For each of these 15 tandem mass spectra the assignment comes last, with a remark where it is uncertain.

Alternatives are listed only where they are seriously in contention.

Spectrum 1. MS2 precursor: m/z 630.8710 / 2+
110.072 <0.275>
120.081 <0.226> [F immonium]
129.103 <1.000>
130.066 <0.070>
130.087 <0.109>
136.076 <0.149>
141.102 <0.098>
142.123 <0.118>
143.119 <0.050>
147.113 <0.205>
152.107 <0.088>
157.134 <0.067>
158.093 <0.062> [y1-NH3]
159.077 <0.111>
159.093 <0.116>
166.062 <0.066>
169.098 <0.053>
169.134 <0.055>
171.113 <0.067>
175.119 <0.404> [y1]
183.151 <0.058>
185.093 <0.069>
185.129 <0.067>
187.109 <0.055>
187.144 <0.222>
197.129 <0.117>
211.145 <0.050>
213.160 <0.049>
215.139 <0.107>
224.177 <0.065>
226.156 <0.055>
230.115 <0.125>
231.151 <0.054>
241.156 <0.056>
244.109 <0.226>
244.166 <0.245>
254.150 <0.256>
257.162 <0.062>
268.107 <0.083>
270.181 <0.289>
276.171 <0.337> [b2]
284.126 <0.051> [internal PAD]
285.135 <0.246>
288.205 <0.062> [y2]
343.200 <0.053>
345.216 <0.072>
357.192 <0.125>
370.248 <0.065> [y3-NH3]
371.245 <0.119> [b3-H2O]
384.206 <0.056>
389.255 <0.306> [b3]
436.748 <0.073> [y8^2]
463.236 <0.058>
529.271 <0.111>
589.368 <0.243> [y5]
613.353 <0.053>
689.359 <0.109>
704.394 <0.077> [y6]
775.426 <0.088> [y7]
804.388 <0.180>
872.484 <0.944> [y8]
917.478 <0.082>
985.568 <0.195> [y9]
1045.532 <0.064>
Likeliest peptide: FKLPADTTVLR
Confidence in the match: confident
Elemental formula: C58H97N15O16 | Monoisotopic mass: 1259.7238 Da | Matched intensity: 34% | Taxon: Neurospora crassa | Order not fixed by the main ion series: F1-K2, T7-V9

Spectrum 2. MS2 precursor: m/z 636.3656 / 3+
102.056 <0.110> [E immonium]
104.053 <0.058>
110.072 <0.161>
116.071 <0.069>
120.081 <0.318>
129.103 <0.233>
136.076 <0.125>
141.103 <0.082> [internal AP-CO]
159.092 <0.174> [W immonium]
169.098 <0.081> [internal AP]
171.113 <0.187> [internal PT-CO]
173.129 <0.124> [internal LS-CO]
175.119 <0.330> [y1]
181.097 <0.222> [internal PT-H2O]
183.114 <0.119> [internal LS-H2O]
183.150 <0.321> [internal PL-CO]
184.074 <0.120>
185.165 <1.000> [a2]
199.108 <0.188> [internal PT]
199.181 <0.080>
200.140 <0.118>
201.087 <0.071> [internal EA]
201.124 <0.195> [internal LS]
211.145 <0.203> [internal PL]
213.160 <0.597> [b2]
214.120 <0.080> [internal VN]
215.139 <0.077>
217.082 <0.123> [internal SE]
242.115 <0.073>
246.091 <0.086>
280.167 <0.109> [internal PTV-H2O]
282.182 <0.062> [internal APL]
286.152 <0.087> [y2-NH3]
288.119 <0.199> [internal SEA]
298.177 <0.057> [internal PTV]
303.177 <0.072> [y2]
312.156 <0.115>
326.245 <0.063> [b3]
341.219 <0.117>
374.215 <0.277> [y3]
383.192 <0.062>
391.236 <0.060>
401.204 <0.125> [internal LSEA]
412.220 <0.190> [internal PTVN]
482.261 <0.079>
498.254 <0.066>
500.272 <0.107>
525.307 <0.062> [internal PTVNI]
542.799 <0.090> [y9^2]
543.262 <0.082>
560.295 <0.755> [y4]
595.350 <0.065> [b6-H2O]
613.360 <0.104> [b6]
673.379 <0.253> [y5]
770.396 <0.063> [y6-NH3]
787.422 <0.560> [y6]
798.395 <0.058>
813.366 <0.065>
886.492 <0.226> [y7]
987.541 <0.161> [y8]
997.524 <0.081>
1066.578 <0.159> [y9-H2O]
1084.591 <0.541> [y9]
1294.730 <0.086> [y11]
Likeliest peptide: VILSEAPLPTVNIWAQR
Confidence in the match: confident
Elemental formula: C88H143N23O24 | Monoisotopic mass: 1906.0676 Da | Matched intensity: 78% | Taxon: Neurospora crassa | Order not fixed by the main ion series: V1-I2, S4-A6, P7-L8

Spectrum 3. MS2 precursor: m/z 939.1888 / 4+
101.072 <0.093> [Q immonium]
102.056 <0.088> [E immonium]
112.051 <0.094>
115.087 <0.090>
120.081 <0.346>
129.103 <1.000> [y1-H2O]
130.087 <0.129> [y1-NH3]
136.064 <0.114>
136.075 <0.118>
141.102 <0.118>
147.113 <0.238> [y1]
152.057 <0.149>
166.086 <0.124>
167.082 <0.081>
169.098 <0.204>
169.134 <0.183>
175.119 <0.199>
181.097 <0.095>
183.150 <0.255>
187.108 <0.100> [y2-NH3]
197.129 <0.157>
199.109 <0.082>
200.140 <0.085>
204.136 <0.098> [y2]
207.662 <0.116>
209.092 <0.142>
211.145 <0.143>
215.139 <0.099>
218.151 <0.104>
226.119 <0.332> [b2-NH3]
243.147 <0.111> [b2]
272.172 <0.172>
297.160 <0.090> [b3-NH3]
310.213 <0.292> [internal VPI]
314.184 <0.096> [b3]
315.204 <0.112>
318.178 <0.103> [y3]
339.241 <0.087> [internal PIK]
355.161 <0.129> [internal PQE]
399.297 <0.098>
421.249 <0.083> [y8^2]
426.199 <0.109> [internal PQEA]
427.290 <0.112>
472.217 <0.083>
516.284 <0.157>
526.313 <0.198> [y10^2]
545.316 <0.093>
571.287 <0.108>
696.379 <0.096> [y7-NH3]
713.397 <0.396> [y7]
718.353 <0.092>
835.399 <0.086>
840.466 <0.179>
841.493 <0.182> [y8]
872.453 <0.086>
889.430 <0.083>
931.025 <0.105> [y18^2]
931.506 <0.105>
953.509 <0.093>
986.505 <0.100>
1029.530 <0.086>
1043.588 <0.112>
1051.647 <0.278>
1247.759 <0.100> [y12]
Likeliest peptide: NKASATDS(ph)ANES(ph)ESAAAKPQEASTPVPIKPQAVNGK
Confidence in the match: unlikely
Alternative assignments: NKASATDS(ph)ANESES(ph)AAAKPQEASTPVPIKPQAVNGK (unlikely); NKAS(ph)ATDSANES(ph)ESAAAKPQEASTPVPIKPQAVNGK (unlikely); NKAS(ph)ATDSANESES(ph)AAAKPQEASTPVPIKPQAVNGK (unlikely)

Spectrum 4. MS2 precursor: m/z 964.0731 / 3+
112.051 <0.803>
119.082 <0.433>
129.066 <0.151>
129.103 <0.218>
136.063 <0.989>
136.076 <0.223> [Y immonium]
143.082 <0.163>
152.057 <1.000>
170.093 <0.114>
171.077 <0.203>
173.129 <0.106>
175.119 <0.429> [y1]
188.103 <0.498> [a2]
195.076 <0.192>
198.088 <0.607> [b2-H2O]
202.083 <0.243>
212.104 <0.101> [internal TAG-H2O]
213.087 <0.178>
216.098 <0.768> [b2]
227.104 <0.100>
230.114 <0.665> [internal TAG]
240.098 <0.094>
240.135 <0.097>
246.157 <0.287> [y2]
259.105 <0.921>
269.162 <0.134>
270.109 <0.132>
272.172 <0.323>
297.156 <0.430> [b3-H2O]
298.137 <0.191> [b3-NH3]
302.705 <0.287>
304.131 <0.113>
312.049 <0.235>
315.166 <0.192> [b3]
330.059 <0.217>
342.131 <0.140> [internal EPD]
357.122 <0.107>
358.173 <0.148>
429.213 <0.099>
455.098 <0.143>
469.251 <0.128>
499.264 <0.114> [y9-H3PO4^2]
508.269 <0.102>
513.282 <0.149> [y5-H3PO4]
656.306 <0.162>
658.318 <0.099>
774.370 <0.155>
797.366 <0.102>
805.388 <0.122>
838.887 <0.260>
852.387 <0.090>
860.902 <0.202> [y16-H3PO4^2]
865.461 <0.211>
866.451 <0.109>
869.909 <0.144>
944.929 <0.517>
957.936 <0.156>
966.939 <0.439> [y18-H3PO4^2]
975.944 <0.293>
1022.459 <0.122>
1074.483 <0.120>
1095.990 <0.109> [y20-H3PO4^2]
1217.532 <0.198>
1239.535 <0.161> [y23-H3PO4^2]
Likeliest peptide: NTVGTEEEPDESTAGYDEQARPT(ph)SAR
Confidence in the match: possible
Alternative assignments: NTVGTEEEPDES(ph)TAGYDEQARPTSAR (unlikely); NTVGTEEEPDESTAGYDEQARPTS(ph)AR (unlikely); NTVGT(ph)EEEPDESTAGYDEQARPTSAR (unlikely)

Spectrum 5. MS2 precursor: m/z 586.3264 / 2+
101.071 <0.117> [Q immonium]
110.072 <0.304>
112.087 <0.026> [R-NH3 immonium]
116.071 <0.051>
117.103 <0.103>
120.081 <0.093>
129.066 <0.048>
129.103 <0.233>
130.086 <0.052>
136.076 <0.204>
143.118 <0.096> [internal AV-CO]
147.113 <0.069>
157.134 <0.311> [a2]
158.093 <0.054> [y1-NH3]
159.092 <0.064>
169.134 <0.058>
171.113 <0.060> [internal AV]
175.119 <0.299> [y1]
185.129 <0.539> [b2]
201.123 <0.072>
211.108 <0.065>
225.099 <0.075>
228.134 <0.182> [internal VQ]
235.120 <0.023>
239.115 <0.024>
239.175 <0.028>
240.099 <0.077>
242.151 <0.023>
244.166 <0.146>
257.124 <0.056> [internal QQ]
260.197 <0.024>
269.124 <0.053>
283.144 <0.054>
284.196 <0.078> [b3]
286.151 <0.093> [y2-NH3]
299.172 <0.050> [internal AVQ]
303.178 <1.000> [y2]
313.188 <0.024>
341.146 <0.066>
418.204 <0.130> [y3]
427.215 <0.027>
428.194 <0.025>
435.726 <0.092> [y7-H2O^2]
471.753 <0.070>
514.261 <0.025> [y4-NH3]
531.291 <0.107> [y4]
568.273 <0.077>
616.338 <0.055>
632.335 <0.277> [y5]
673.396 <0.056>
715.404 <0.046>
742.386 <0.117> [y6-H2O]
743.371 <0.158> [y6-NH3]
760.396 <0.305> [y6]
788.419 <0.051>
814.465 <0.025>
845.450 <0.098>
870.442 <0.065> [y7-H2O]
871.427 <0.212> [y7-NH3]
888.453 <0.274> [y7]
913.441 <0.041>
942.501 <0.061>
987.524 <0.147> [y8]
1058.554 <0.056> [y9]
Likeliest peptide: LAVQQTLDQR
Confidence in the match: confident
Elemental formula: C49H86N16O17 | Monoisotopic mass: 1170.6357 Da | Matched intensity: 65% | Taxon: Neurospora crassa | Order not fixed by the main ion series: none

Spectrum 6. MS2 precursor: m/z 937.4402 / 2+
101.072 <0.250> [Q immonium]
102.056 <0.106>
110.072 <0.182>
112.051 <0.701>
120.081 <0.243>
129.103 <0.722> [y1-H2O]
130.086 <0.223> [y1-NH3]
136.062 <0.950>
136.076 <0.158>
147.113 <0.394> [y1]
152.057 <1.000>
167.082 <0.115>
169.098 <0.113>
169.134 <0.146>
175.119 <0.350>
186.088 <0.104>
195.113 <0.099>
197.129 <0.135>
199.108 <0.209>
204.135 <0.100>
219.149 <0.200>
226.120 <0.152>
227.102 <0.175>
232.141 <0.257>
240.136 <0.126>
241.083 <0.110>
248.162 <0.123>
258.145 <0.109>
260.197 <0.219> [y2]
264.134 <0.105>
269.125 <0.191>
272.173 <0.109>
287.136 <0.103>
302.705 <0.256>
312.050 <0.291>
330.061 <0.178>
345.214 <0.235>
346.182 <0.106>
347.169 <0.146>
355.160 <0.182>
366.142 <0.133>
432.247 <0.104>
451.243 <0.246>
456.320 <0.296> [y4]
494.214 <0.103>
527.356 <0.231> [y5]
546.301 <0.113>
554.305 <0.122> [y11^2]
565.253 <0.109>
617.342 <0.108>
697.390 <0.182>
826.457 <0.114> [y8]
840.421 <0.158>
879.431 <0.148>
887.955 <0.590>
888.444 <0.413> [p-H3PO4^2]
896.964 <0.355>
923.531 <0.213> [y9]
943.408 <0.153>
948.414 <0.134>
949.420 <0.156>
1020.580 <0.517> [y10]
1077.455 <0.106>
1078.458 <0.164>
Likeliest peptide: GGQGT(ph)QASSPPPSDAPVIK
Confidence in the match: likely
Alternative assignments: GGQGTQAS(ph)SPPPSDAPVIK (unlikely); GGQGTQASS(ph)PPPSDAPVIK (unlikely)
Taxon: Neurospora crassa

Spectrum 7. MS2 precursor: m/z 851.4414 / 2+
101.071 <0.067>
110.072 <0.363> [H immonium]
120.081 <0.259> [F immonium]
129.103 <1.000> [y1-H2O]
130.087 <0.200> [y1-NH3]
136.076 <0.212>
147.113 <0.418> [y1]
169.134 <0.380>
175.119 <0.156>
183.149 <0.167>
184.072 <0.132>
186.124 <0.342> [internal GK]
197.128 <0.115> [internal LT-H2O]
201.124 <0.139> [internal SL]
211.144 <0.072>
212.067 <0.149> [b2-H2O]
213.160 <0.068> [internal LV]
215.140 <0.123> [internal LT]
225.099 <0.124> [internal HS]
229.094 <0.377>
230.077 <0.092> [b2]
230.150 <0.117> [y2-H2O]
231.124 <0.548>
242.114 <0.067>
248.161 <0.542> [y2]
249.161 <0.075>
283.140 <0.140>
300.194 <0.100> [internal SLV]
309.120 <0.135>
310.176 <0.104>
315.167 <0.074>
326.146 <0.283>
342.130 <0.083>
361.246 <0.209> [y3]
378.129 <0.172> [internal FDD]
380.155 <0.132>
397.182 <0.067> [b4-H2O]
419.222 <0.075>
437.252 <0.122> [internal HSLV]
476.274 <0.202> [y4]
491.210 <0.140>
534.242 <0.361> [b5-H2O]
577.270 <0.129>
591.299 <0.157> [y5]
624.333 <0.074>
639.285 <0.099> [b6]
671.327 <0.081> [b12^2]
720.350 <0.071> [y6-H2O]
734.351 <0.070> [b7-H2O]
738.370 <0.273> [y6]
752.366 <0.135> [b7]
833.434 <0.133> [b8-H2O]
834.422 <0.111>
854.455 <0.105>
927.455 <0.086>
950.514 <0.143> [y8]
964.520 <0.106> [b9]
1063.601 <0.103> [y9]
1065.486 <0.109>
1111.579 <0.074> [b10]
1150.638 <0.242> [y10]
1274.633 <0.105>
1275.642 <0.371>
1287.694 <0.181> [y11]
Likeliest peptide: DNGKHSLVIFDDLTK
Confidence in the match: confident
Elemental formula: C75H120N20O25 | Monoisotopic mass: 1700.8733 Da | Matched intensity: 61% | Taxon: Neurospora crassa | Order not fixed by the main ion series: D1-N2, G3-K4, V8-I9

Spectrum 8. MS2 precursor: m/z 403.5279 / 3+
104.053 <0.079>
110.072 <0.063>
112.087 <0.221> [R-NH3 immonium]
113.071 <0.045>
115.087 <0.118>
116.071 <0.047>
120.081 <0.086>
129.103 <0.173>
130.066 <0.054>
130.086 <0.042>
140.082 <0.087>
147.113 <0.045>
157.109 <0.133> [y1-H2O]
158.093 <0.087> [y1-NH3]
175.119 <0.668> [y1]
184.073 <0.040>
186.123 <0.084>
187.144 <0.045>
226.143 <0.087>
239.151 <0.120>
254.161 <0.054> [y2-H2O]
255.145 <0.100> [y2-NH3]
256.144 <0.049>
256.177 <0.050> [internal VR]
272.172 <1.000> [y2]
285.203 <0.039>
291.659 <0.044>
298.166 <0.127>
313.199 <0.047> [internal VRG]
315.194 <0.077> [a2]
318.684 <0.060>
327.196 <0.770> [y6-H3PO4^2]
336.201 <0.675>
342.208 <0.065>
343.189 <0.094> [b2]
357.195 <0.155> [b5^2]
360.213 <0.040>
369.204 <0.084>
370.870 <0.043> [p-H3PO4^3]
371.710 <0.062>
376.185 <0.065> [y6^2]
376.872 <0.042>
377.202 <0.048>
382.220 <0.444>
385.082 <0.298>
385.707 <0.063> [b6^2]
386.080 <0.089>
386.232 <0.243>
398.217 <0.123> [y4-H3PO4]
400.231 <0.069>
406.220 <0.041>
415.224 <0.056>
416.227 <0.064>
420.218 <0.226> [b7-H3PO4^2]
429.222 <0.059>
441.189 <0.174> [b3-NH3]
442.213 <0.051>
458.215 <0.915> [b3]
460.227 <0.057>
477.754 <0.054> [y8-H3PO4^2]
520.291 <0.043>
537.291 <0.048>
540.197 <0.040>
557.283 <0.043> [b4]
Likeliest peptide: RWDVRGS(ph)PR
Confidence in the match: confident
Elemental formula: C48H78N19O16P | Monoisotopic mass: 1207.5612 Da | Matched intensity: 55% | Taxon: Neurospora crassa | Order not fixed by the main ion series: R1-W2

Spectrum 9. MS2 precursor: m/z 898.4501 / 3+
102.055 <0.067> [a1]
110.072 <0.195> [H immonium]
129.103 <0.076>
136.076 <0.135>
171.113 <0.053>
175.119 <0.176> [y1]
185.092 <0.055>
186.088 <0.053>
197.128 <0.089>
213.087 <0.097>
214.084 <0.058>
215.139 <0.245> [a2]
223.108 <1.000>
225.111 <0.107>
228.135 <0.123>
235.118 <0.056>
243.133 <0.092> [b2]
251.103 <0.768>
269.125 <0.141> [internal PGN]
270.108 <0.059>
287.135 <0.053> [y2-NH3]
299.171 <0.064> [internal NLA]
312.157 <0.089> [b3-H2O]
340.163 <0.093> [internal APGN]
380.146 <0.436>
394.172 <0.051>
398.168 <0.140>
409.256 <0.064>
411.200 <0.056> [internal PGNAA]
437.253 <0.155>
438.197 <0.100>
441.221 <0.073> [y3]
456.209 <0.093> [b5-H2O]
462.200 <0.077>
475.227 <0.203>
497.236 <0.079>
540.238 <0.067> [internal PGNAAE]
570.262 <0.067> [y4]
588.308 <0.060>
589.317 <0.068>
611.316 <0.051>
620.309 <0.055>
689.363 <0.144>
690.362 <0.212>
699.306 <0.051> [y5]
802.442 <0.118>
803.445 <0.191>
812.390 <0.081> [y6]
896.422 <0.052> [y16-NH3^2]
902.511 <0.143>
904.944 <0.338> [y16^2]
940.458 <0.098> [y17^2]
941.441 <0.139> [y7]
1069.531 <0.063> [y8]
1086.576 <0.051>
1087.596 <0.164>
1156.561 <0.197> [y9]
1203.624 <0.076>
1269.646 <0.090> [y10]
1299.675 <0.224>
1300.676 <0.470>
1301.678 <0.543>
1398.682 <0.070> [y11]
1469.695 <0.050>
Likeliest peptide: ELSGSLNLAPGNAAEISKEIEEHER
Confidence in the match: confident
Elemental formula: C113H185N33O43 | Monoisotopic mass: 2692.3304 Da | Matched intensity: 29% | Taxon: Neurospora crassa | Order not fixed by the main ion series: E1-L2, S3-L8, P10-A14, H23-E24

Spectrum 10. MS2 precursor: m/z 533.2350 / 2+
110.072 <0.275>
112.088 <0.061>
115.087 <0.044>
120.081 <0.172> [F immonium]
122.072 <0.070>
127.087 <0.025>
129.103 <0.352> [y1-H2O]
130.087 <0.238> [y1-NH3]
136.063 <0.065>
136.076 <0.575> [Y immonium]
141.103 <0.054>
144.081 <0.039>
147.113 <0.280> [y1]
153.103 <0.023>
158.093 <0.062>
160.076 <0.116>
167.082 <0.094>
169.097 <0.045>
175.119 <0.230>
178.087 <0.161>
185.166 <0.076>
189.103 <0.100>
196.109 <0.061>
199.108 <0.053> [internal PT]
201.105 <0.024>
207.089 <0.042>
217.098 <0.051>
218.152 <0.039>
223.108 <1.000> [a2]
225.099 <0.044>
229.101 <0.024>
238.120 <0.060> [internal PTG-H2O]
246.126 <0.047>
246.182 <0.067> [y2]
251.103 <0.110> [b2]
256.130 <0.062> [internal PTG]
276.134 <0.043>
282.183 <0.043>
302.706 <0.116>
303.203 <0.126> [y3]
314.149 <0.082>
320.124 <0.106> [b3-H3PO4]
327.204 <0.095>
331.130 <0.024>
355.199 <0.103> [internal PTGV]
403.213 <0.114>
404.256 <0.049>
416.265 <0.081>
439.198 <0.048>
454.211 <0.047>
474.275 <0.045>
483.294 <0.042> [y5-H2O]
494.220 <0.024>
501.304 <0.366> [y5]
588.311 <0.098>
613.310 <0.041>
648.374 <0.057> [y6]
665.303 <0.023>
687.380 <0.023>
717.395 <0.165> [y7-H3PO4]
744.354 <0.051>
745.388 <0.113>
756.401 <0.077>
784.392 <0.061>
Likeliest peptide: SYS(ph)FPTGVK
Confidence in the match: confident
Elemental formula: C46H69N10O17P | Monoisotopic mass: 1064.4580 Da | Matched intensity: 55% | Taxon: Neurospora crassa | Order not fixed by the main ion series: S1-Y2, P5-T6

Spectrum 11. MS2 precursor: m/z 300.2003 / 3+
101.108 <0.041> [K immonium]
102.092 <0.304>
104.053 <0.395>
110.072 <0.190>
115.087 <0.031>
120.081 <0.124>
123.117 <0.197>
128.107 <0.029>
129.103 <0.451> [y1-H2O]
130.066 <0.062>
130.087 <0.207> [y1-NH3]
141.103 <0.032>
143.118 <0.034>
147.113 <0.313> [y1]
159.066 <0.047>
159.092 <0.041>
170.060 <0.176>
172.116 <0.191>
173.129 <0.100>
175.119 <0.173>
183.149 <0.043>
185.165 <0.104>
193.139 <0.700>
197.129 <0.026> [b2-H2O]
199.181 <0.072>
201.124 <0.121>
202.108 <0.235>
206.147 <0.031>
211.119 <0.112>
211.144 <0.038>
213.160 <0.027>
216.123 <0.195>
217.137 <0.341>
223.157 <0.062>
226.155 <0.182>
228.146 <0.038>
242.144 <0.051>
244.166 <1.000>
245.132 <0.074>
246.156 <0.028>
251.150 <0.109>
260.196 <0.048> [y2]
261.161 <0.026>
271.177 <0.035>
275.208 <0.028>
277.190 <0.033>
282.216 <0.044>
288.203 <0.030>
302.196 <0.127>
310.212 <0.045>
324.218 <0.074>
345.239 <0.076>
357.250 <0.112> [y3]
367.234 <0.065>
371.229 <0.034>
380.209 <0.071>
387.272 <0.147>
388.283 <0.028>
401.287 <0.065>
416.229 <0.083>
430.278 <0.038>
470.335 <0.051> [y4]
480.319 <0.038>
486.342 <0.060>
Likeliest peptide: TITILPLK
Confidence in the match: likely
Alternative assignments: TVRALIPK picked at isotope +1 (unlikely)

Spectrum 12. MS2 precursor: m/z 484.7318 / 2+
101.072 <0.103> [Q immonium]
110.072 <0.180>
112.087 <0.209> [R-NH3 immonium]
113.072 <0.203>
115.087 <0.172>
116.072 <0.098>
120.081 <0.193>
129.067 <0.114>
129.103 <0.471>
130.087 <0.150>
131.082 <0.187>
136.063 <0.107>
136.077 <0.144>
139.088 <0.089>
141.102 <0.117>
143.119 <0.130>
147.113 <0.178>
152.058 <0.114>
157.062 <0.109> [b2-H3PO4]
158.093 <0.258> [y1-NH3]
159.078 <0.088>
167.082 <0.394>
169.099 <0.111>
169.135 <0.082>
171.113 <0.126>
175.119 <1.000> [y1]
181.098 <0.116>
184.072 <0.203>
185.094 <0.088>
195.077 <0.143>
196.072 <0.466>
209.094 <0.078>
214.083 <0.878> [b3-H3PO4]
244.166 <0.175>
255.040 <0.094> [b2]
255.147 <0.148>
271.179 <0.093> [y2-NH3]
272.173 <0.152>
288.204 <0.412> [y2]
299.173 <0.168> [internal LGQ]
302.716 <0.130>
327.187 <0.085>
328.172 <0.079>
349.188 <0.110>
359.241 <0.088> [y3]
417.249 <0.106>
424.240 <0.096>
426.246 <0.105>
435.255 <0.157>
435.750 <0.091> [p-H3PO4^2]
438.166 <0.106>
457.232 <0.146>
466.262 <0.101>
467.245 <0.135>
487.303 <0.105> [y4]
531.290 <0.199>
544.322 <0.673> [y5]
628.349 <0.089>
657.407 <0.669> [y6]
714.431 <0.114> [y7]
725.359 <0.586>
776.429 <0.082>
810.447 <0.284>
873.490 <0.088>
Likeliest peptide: SS(ph)GLGQALR
Confidence in the match: possible
Alternative assignments: S(ph)SGLGQALR (possible)
Taxon: Neurospora crassa

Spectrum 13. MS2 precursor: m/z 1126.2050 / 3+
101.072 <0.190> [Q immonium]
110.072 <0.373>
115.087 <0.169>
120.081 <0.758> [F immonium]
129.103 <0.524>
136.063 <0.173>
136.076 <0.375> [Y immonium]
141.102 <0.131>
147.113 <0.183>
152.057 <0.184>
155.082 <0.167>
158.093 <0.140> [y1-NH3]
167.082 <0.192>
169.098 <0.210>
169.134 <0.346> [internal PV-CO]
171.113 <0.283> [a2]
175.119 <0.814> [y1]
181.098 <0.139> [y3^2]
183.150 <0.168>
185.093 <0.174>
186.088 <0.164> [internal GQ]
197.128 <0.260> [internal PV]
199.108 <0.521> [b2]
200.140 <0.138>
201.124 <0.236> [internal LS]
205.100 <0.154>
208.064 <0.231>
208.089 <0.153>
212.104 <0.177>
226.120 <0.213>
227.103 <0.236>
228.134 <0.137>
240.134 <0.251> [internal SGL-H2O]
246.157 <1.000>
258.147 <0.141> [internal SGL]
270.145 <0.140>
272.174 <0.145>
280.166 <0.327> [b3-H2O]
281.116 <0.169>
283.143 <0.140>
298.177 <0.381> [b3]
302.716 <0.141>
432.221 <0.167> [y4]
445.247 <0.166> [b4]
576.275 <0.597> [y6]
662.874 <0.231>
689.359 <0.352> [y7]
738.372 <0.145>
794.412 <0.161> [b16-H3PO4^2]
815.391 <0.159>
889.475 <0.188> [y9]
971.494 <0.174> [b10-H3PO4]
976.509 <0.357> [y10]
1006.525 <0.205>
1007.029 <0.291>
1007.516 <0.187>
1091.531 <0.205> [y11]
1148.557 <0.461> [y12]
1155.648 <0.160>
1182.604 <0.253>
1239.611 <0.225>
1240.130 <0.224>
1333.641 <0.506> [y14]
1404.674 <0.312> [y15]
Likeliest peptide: TPVFSGGNKT(ph)PVYSGLSSLAGQGDSSLLGSAADR
Confidence in the match: likely
Alternative assignments: TPVFS(ph)GGNKTPVYSGLSSLAGQGDSSLLGSAADR (unlikely); TPVFSGGNKTPVYS(ph)GLSSLAGQGDSSLLGSAADR (unlikely)
Taxon: Neurospora crassa

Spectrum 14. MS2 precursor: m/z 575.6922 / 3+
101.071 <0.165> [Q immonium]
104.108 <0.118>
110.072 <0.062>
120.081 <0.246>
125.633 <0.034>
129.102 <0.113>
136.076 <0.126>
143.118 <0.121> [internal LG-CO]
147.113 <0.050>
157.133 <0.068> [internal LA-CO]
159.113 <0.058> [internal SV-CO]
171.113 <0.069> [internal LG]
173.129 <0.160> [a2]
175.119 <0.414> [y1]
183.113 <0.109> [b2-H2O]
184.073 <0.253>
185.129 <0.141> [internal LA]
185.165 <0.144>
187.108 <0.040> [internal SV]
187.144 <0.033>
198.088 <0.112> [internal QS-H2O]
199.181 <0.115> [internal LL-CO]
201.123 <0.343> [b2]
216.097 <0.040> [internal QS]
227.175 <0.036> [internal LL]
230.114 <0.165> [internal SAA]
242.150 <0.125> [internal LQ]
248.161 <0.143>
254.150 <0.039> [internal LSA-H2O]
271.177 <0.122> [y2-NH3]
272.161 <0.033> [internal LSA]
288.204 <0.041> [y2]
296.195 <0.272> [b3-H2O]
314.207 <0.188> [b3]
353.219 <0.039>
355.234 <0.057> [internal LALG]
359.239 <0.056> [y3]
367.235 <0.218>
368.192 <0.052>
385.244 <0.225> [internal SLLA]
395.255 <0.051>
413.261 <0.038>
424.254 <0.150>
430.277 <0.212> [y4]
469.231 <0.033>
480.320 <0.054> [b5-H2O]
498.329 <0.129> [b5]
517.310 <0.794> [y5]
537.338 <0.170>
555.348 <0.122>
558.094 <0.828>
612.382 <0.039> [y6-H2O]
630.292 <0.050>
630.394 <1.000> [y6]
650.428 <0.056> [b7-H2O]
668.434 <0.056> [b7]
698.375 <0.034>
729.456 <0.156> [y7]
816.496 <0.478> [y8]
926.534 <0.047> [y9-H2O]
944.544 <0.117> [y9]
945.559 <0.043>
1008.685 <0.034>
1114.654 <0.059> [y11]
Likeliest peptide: ISLLALGLQSVLSAAIR
Confidence in the match: confident
Elemental formula: C78H141N21O22 | Monoisotopic mass: 1724.0560 Da | Matched intensity: 67% | Taxon: Neurospora crassa | Order not fixed by the main ion series: I1-S2, L4-A5

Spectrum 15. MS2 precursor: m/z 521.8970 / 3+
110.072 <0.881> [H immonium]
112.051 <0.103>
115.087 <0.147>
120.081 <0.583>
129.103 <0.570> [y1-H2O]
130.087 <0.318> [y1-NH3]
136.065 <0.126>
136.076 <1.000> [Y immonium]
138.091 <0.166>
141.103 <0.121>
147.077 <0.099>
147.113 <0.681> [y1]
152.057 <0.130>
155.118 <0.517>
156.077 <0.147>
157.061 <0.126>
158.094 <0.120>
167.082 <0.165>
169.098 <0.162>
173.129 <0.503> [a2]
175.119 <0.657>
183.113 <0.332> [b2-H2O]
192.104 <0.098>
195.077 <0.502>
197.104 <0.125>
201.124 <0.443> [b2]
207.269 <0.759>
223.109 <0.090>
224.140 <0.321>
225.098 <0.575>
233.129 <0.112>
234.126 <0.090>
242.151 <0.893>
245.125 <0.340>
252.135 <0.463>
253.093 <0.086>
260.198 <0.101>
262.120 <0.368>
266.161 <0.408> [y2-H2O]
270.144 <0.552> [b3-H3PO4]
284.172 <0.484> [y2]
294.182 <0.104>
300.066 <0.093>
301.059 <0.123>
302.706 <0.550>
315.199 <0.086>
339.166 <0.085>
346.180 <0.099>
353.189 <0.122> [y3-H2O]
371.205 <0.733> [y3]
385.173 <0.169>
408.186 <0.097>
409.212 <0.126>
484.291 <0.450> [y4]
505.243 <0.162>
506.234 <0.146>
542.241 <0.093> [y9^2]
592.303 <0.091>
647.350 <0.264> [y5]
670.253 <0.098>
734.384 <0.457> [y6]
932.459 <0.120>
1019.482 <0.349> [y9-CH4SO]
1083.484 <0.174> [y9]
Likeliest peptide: ISS(ph)ISDM(ox)SYLSHK
Confidence in the match: possible
Alternative assignments: IS(ph)SISDM(ox)SYLSHK (possible)
Taxon: Neurospora crassa

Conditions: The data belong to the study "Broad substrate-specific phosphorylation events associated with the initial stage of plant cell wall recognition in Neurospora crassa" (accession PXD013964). Organism: Neurospora crassa. The digestion used trypsin. Acquired on Q Exactive.